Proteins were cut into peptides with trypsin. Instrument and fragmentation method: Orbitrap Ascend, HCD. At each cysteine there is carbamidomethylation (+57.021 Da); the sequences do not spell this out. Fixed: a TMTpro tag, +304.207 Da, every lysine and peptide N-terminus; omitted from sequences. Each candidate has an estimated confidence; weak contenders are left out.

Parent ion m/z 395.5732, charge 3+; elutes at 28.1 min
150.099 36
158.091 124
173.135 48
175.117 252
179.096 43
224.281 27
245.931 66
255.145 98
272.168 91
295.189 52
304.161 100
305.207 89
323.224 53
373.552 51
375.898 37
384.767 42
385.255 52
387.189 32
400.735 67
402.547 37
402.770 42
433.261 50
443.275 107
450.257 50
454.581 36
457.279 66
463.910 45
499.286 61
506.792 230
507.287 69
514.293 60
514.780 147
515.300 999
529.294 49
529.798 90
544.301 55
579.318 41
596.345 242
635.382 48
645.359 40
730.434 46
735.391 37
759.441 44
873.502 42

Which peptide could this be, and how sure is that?
QRPNLPR (strong)

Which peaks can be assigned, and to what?
m/z 158.09: y1-NH3
m/z 175.12: y1
m/z 255.15: y2-NH3
m/z 272.17: y2
m/z 295.19: b2++
m/z 385.26: y3
m/z 400.74: b4++
m/z 433.26: b1
m/z 457.28: b5++
m/z 499.29: y4
m/z 579.32: y5-NH3
m/z 596.35: y5

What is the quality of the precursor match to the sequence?
With a calculated m/z of 395.5776, the error comes to -11.2 ppm.

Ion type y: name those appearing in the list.
y1, y2, y3, y4 and y5.